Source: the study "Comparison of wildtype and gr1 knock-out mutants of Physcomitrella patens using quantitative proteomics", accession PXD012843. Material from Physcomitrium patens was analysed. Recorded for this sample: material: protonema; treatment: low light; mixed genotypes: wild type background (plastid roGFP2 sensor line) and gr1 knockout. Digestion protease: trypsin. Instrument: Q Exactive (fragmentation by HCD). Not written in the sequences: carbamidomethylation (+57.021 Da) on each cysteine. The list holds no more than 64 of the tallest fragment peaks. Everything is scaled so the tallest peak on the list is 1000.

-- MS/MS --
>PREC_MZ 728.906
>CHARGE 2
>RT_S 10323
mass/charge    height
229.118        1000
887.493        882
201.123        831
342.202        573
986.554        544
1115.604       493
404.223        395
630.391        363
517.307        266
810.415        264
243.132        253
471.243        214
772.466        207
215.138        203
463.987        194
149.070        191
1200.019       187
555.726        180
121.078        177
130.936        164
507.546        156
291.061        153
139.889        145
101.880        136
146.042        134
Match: DILEVDAALIATGR [0.99]
PTMs: none; Chemical formula: C63H109N17O22; Calculated monoisotopic mass: 1455.7933 Da; Matched intensity: 75%; Bonds covered: 8 of 13; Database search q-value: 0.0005; Order not shown by the fragments: D1-I2, A11-R14
Matched peaks: 404.223 [y4], 517.307 [y5], 630.391 [y6], 772.466 [y8], 887.493 [y9], 986.554 [y10], 1115.604 [y11], 229.118 [b2], 342.202 [b3], 471.243 [b4], 201.123 [a2], 215.138 [int LE-CO], 243.132 [int LE]